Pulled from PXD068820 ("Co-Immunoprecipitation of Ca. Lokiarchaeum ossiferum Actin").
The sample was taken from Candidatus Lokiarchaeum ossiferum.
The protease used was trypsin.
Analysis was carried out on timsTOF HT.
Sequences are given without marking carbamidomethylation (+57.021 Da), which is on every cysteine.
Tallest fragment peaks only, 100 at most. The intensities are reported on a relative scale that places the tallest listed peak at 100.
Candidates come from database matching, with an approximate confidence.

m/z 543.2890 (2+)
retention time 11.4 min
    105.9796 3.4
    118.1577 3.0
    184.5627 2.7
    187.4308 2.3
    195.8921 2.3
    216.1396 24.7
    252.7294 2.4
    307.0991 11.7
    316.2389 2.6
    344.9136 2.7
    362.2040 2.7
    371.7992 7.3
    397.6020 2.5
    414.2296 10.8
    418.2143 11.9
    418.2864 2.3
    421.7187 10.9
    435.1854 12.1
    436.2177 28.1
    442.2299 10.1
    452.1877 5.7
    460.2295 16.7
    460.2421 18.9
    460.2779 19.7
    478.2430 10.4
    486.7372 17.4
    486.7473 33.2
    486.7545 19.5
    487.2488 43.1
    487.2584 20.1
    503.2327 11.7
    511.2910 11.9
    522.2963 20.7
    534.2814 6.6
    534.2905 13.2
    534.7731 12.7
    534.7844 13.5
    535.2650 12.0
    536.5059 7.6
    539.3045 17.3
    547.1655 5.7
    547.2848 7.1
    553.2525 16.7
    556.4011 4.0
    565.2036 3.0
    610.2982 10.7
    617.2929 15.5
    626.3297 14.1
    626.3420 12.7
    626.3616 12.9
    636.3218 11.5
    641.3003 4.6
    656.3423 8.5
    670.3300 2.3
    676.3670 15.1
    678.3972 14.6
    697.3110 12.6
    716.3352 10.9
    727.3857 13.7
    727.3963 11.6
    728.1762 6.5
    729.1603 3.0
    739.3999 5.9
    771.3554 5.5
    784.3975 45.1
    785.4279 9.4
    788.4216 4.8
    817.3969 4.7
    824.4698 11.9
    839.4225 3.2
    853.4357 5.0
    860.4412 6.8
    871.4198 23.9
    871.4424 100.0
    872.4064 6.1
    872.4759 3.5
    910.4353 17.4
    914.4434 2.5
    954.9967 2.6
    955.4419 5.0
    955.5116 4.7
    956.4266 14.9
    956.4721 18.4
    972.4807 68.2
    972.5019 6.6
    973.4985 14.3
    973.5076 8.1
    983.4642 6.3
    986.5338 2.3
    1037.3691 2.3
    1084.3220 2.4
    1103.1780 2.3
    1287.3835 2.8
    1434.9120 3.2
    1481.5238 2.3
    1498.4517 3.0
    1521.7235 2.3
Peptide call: ITSGTSHQVR
Est. probability: 99%
Alternative assignments: nothing close
Mods: none
Formula: C44H76N16O16
Monoisotopic mass: 1084.5625 Da
Error: +0.9 ppm
Protein's organism: Candidatus Lokiarchaeum
Ion assignments:
436.2177: y8++
442.2299: b5-H2O+
460.2421: b5+
486.7473: y9++
534.2814: p-H2O++
534.7731: p-NH3++
539.3045: y4+
626.3420: y5+
727.3857: y6+
784.3975: y7+
853.4357: y8-H2O+
871.4424: y8+
955.4419: y9-NH3+
972.4807: y9+